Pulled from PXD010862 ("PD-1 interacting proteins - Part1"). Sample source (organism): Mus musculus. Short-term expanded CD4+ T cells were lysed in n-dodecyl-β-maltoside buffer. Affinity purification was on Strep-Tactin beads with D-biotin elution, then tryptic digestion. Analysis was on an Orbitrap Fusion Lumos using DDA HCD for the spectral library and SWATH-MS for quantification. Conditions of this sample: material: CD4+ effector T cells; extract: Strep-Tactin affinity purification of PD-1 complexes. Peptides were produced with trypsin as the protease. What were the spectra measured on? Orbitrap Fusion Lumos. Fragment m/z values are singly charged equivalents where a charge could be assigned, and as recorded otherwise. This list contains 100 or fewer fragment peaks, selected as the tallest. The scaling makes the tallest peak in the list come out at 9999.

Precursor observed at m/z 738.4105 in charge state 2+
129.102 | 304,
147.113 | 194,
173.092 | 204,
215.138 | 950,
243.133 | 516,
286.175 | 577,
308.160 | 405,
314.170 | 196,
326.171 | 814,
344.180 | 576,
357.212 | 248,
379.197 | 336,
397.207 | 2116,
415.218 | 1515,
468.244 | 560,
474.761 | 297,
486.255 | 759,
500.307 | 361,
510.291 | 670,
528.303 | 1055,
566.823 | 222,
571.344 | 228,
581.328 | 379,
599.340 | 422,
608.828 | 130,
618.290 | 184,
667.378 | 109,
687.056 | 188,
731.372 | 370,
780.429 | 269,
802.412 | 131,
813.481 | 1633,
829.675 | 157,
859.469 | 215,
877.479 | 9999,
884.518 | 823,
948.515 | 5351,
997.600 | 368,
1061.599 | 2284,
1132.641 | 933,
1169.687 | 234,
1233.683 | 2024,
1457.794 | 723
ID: EITALAPSTM(ox)K(cam)IK
How sure: moderate, 70%
Precursor neutral mass: 1474.806 Da
Fragment ions: 147.113 is y1; 780.429 is y6; 877.479 is y7; 948.515 is y8; 474.761 is y8^2; 1061.599 is y9; 1132.641 is y10; 566.823 is y10^2; 1233.683 is y11; 243.133 is b2; 344.180 is b3; 415.218 is b4; 528.303 is b5; 599.340 is b6; 129.102 is y1-H2O; 813.481 is y7-CH4SO; 859.469 is y7-H2O; 884.518 is y8-CH4SO; 997.600 is y9-CH4SO; 1169.687 is y11-CH4SO; 608.828 is y11-NH3^2; 326.171 is b3-H2O; 397.207 is b4-H2O; 510.291 is b5-H2O; 581.328 is b6-H2O; 215.138 is a2; 500.307 is a5; 571.344 is a6; 173.092 is internal TA; 286.175 is internal ITA; 357.212 is internal TALA; 618.290 is internal PSTM(ox)K(cam); 731.372 is internal PSTM(ox)K(cam)I